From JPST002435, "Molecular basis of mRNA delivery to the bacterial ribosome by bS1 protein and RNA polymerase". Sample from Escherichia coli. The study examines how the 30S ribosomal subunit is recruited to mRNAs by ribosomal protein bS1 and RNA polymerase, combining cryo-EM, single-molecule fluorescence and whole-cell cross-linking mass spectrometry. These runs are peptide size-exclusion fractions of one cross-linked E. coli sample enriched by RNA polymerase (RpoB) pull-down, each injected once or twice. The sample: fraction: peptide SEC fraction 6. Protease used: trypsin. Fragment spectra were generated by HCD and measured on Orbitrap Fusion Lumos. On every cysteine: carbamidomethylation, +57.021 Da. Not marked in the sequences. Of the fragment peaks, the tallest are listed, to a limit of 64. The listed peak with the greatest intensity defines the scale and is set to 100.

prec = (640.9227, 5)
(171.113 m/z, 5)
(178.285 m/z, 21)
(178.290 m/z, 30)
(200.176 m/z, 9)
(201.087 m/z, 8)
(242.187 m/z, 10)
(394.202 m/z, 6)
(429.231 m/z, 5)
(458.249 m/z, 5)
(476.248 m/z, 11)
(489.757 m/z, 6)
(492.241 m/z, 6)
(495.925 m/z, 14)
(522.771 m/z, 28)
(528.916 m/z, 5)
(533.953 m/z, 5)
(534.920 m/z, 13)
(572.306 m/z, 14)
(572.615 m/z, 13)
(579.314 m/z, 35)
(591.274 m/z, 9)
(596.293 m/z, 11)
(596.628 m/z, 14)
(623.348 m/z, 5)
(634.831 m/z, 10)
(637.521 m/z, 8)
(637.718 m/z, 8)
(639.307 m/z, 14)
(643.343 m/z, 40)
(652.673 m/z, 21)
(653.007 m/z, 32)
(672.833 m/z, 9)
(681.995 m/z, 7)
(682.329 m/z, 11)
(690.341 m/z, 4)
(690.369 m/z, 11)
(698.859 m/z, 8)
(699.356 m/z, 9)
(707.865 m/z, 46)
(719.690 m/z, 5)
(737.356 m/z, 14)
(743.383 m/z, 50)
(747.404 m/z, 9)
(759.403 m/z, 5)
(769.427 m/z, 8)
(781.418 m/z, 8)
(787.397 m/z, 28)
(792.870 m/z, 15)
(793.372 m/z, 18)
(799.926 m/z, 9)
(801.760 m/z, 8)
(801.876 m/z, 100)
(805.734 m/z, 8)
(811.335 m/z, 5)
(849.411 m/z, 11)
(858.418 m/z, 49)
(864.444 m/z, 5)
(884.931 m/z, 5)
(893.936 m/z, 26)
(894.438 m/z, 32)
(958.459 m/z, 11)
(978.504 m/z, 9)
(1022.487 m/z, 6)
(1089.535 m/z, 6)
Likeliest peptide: unassigned